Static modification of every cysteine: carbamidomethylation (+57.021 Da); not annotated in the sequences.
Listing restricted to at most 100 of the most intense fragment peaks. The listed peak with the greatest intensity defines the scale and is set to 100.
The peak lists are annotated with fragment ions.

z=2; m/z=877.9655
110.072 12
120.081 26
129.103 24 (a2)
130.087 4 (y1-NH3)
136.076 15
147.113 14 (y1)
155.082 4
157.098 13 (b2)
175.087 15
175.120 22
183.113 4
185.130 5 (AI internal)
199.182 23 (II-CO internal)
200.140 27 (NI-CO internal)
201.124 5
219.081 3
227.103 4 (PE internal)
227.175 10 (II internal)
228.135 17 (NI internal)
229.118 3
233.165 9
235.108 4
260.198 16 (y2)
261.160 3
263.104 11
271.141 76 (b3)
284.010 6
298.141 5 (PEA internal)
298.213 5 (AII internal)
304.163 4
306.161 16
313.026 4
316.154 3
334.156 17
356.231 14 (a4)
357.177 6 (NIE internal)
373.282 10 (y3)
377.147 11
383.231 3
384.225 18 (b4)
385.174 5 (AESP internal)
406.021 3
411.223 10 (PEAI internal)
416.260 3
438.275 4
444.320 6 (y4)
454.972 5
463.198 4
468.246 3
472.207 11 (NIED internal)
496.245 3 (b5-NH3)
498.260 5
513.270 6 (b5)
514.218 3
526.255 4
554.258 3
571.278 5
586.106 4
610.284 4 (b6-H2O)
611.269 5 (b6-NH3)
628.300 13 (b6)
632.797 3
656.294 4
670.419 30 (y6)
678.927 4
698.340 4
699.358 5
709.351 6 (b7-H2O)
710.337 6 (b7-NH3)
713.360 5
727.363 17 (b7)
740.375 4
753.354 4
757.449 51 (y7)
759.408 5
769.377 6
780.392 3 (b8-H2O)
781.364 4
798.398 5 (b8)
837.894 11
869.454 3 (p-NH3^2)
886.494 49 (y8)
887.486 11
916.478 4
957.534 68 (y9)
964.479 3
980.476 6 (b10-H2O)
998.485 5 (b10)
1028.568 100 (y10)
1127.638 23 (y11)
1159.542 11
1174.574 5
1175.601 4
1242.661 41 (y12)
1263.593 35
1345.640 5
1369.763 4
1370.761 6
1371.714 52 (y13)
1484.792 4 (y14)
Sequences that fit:
* GVNIEDVAAESPEAIIK | 99%
Chemical formula: C76H127N19O28 | Monoisotopic mass: 1753.9098 Da | Error: +3.8 ppm | Intensity explained: 68% | Precursor neutral mass: 1753.916 Da | Order taken from the database: G1-V2, P12-E13

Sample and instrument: The sample was obtained from Homo sapiens. Fragmentation type: HCD.